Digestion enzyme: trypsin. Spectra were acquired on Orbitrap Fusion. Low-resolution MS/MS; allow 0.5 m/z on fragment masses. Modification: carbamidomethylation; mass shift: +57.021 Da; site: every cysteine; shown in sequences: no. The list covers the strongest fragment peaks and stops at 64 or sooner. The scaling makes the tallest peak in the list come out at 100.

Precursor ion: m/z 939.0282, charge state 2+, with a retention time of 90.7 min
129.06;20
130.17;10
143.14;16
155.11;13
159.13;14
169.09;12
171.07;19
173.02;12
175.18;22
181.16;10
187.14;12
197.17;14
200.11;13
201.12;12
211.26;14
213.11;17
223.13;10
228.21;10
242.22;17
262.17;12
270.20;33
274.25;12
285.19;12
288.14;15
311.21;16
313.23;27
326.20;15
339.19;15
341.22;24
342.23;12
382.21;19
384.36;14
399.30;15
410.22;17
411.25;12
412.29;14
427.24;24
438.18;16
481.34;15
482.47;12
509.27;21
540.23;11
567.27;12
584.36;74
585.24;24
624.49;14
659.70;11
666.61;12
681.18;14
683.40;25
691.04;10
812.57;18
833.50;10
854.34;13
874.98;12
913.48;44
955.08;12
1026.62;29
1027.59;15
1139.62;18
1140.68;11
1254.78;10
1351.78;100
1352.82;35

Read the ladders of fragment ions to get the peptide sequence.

The precursor's neutral mass is 1876.042 Da, given m/z 939.0282 and charge 2+.

Take water plus a proton (19.018) as the start and read the y series from the C-terminus:
y1 175.18: +156.16 = R
y2 274.25: +99.07 = V
y(n) 584.36: +310.11 = tentatively F + Y, or M(+15.99) + Y, order unknown
y(n) 683.40: +99.04 = V
y(n) 812.57: +129.17 = E
y(n) 913.48: +100.91 = T
y(n) 1026.62: +113.14 = L/I
y(n) 1139.62: +113.00 = L/I
y(n) 1254.78: +115.16 = D
y(n) 1351.78: +97.00 = P
Spacing between the final y ion and MH+: 525.27 = a gap, left open

b ions in order from the N-terminus, measured from a proton (1.007):
b2 171.07: +170.06 = tentatively A + V, or G + L/I, order unknown
b3 270.20: +99.13 = V
b4 341.22: +71.02 = A
b5 412.29: +71.07 = A

Joining the ladders at b 412.29 and y 1351.78: 113.99 = N

These singly charged ions give only part of the sequence: <gap 170.06>VAANPDLLTEV<gap 310.11>VR. Any L could be I.

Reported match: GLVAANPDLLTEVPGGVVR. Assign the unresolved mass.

Gap 170.06 -> GL (170.106)
Gap 310.11 -> PGGV (310.164)
The whole peptide comes to 1876.042 Da, against 1876.042 measured.

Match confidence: confident
Matched peaks:
175.18 y(1) +R
274.25 y(2) +V
584.36 y(6)
683.40 y(7) +V
812.57 y(8) +E
913.48 y(9) +T
1026.62 y(10) +L
1139.62 y(11) +L
1254.78 y(12) +D
1351.78 y(13) +P
171.07 b(2) +GL
270.20 b(3) +V
341.22 b(4) +A
412.29 b(5) +A
509.27 b(6)-NH3
833.50 b(9)-H2O
143.14 a(2)
242.22 a(3)
313.23 a(4)
384.36 a(5)
585.24 y(6) isotope
1027.59 y(10) isotope
1140.68 y(11) isotope
1352.82 y(13) isotope